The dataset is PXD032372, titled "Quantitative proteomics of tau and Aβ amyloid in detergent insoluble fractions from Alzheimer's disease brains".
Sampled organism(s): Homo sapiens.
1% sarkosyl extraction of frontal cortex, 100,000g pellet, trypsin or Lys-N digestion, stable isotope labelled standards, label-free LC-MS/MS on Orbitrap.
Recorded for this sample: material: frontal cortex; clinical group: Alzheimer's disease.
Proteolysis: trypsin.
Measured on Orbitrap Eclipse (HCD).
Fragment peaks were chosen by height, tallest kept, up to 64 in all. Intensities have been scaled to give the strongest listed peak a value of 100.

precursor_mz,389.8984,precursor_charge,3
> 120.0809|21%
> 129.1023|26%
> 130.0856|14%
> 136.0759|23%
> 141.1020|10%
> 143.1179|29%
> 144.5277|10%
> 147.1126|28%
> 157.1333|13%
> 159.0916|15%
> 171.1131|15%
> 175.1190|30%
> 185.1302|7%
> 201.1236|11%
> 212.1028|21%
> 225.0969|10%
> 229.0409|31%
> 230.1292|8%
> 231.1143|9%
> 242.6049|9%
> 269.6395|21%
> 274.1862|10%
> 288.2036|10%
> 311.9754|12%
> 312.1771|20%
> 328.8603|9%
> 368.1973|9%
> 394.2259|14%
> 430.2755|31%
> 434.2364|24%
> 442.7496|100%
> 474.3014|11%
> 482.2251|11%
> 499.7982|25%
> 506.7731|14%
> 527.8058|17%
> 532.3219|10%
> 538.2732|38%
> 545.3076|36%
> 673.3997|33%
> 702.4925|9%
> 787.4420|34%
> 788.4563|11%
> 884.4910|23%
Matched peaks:
- y1, 175.1190
- y2, 274.1862
- y4, 430.2755
- y5, 545.3076
- y6, 673.3997
- y7, 787.4420
- y7^2, 394.2259
- y8, 884.4910
- y8^2, 442.7496
- y10^2, 527.8058
- b2, 171.1131
- y8-NH3^2, 434.2364
- a2, 143.1179
- PN internal, 212.1028
Proposed peptide: LGLPNKDGVVR
ID confidence: very high
Runners-up: none close
Modifications: none; Molecular formula: C51H90N16O15; Monoisotopic mass: 1166.6772 Da; Share of listed intensity explained: 48%; Backbone bonds with an ion: 9 of 10; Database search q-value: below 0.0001; Protein: Tuberin (TSC2, P49815); Protein positions: 629-639; Protein's organism: Homo sapiens; Order not fixed by the main ion series: G8-V9